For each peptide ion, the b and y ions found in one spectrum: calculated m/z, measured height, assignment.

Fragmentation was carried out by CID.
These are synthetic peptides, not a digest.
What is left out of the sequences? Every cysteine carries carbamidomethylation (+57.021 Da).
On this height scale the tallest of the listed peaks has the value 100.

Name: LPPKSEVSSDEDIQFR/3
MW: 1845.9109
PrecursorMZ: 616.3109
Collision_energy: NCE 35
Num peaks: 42
175.119 1 y1
211.144 9 b2
262.166 8 b5++
282.169 2 y4++
308.197 1 b3
322.187 13 y2
376.221 6 b7++
404.203 2 y6++
419.737 5 b8++
436.292 5 b4
450.246 28 y3
461.717 2 y7++
463.253 5 b9++
505.233 6 y8++
520.767 17 b10++
523.324 15 b5
548.749 8 y9++
563.330 14 y4
585.288 44 b11++
598.283 69 y10++
642.801 28 b12++
652.366 3 b6
662.804 1 y11++
678.357 25 y5
699.343 24 b13++
706.320 2 y12++
751.435 15 b7
763.373 12 b14++
770.368 2 y13++
807.400 18 y6
818.894 100 y14++
836.907 10 b15++
838.467 50 b8
867.421 5 y15++
922.427 12 y7
925.499 4 b9
1009.458 6 y8
1040.526 3 b10
1096.491 3 y9
1169.568 1 b11
1195.559 1 y10
1284.595 1 b12

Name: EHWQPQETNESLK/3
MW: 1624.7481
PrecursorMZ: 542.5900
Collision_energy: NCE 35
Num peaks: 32
227.098 3 b3++
260.197 1 y2
267.109 14 b2
291.127 2 b4++
295.661 1 y5++
339.653 23 b5++
346.185 2 y6++
347.229 6 y3
403.683 78 b6++
410.706 3 y7++
453.188 9 b3
468.204 19 b7++
474.735 4 y8++
476.271 10 y4
518.728 17 b8++
523.262 50 y9++
575.749 3 b9++
581.247 100 b4
587.291 3 y10++
590.314 6 y5
640.271 4 b10++
678.299 5 b5
680.331 4 y11++
683.787 1 b11++
691.362 16 y6
740.329 7 b12++
748.860 4 y12++
806.358 10 b6
820.405 25 y7
935.401 2 b7
948.463 1 y8
1045.516 1 y9

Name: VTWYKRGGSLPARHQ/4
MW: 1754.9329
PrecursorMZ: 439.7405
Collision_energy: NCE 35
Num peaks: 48
147.076 2 y1
171.096 1 y4+++
201.123 4 b2
203.447 1 y5+++
220.622 1 y3++
241.142 1 y6+++
256.140 1 y4++
270.152 1 y7+++
284.135 1 y2
289.159 1 y8+++
297.833 1 b7+++
304.667 10 y5++
308.167 1 y9+++
316.840 1 b8+++
339.684 1 b5++
345.851 1 b9+++
360.200 2 y10+++
361.209 1 y6++
387.203 1 b3
402.899 2 y11+++
404.725 1 y7++
417.735 10 b6++
446.245 1 b7++
457.253 8 y12+++
461.746 1 y9++
474.756 3 b8++
491.609 2 b13+++
511.274 2 y4
519.280 100 y13+++
537.295 38 b14+++
539.797 1 y10++
550.266 2 b4
552.962 59 y14+++
574.814 4 b10++
603.844 3 y11++
608.326 7 y5
623.341 1 b11++
658.859 1 b12++
685.376 5 y12++
721.410 1 y6
736.910 2 b13++
778.416 1 y13++
808.442 1 y7
828.940 1 y14++
834.462 1 b6
865.464 1 y8
922.485 1 y9
948.505 1 b8

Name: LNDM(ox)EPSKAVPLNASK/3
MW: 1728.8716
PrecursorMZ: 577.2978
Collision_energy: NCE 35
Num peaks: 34
228.134 4 b2
305.182 1 y3
315.184 14 y6++
343.161 3 b3
364.719 3 y7++
400.237 2 y8++
419.225 3 y4
464.285 16 y9++
466.213 6 b8++
490.197 9 b4
501.732 23 b9++
532.309 14 y5
551.266 30 b10++
556.327 18 y11++
599.792 4 b11++
619.239 6 b5
620.848 6 y12++
629.362 100 y6
694.366 10 y13++
713.356 3 b13++
716.292 2 b6
728.430 12 y7
748.874 2 b14++
751.880 51 y14++
792.390 9 b15++
799.467 16 y8
803.324 13 b7
808.901 41 y15++
927.562 2 y9
931.419 1 b8
1002.456 5 b9
1014.594 1 y10
1101.525 4 b10
1111.647 1 y11